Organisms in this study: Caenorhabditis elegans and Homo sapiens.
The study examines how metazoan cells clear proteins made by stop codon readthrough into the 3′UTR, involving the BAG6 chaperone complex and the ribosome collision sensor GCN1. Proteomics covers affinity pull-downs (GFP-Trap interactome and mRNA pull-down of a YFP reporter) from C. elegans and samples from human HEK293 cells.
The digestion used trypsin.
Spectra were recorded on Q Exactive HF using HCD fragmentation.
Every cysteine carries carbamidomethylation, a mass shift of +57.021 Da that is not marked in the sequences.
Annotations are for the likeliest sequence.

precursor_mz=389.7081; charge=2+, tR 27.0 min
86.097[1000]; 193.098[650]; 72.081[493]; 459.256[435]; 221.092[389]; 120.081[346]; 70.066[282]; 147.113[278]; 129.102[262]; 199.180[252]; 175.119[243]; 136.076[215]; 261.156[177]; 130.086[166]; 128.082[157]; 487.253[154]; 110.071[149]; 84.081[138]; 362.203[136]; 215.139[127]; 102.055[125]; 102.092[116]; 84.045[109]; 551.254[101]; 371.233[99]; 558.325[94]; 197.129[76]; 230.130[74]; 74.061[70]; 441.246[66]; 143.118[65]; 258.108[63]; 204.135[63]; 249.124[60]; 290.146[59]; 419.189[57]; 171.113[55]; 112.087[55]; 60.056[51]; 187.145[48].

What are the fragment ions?
193.098 is a2, 72.081 is imm V, 459.256 is y5, 221.092 is b2, 70.066 is imm P, 147.113 is y1, 129.102 is y1-H2O, 136.076 is imm Y, 261.156 is y3, 130.086 is y1-NH3, 84.081 is imm K-NH3, 362.203 is y4, 558.325 is y6, 197.129 is internal VP, 230.130 is y5++, 74.061 is imm T, 441.246 is y5-H2O, 204.135 is y2

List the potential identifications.
GYVPTGGK
Confidence: 0.99
Also possible: none

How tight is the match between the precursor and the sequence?
Theoretical m/z 389.7083; mass error -0.6 ppm.

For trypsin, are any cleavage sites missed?
It has none.

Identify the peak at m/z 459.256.
The peak at m/z 459.256 comes from y5, that is, the last 5 residues (PTGGK), charge 1+.

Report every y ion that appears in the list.
y1, y2, y3, y4, y5 and y6.